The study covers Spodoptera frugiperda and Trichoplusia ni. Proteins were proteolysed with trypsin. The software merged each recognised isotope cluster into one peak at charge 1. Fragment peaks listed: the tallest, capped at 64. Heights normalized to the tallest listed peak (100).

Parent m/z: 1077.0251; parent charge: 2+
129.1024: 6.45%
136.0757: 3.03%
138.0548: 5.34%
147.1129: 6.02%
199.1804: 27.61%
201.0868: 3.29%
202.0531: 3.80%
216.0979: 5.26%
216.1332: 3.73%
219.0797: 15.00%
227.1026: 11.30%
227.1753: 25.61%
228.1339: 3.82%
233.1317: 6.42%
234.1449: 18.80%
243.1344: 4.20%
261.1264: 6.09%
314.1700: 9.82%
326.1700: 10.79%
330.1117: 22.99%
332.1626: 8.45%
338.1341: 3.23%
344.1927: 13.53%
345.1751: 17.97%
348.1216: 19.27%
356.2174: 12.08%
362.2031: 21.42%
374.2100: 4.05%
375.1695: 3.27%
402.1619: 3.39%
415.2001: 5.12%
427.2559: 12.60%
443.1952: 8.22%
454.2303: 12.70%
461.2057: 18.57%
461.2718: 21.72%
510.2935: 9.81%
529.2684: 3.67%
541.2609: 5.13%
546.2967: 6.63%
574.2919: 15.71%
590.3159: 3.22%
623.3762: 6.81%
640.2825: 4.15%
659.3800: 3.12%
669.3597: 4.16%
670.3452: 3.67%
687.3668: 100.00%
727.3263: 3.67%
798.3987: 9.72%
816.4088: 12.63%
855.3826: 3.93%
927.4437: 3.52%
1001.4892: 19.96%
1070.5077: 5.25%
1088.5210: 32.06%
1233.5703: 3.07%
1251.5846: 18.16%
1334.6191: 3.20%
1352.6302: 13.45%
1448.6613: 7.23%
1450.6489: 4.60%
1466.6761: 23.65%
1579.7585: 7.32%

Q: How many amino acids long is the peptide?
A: 19 residues in total.

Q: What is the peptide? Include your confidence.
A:
  LLEAM[Oxidation]INTYSGQEPEVQSK [very strong]

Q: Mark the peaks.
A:
| m/z | ion |
|---|---|
| 129.10 | y1-H2O+ |
| 136.08 | imm(Y) |
| 147.11 | y1+ |
| 199.18 | a2+ |
| 201.09 | int EA |
| 216.10 | int NT |
| 216.13 | y2-H2O+ |
| 219.08 | int AM[Oxidation] |
| 227.10 | int EP |
| 227.18 | b2+ |
| 228.13 | int IN |
| 233.13 | int M[Oxidation]I-CO |
| 234.14 | y2+ |
| 243.13 | int LE |
| 261.13 | int M[Oxidation]I |
| 314.17 | int LEA |
| 326.17 | int PEV |
| 330.11 | int EAM[Oxidation]-H2O |
| 332.16 | int AM[Oxidation]I |
| 344.19 | y3-H2O+ |
| 345.18 | y3-NH3+ |
| 348.12 | int EAM[Oxidation] |
| 356.22 | b3+ |
| 362.20 | y3+ |
| 375.17 | int M[Oxidation]IN |
| 402.16 | int SGQE |
| 427.26 | b4+ |
| 454.23 | int PEVQ |
| 461.21 | int LEAM[Oxidation] |
| 461.27 | y4+ |
| 510.29 | b5-CH4SO+ |
| 541.26 | int PEVQS |
| 546.30 | a5+ |
| 574.29 | b5+ |
| 590.32 | y5+ |
| 623.38 | b6-CH4SO+ |
| 669.36 | b6-H2O+ |
| 670.35 | y6-NH3+ |
| 798.40 | y7-H2O+ |
| 816.41 | y7+ |
| 855.38 | y15-NH3++ |
| 927.44 | y8-NH3+ |
| 1001.49 | y9+ |
| 1070.51 | y10-H2O+ |
| 1088.52 | y10+ |
| 1233.57 | y11-H2O+ |
| 1251.58 | y11+ |
| 1334.62 | y12-H2O+ |
| 1352.63 | y12+ |
| 1448.66 | b13-H2O+ |
| 1466.68 | b13+ |
| 1579.76 | y14+ |

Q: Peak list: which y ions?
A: y1, y2, y3, y4, y5, y7, y9, y10, y11, y12 and y14.

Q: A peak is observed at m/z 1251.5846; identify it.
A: Assignment for m/z 1251.5846: y11+, i.e. the last 11 residues (YSGQEPEVQSK), charge 1+.

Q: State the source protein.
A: SFRICE_009976 (SFRICE_009976, A0A2H1V950, Spodoptera frugiperda), residues 513 to 531; it is shared, with other genes numbering 2.

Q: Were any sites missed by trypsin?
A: No.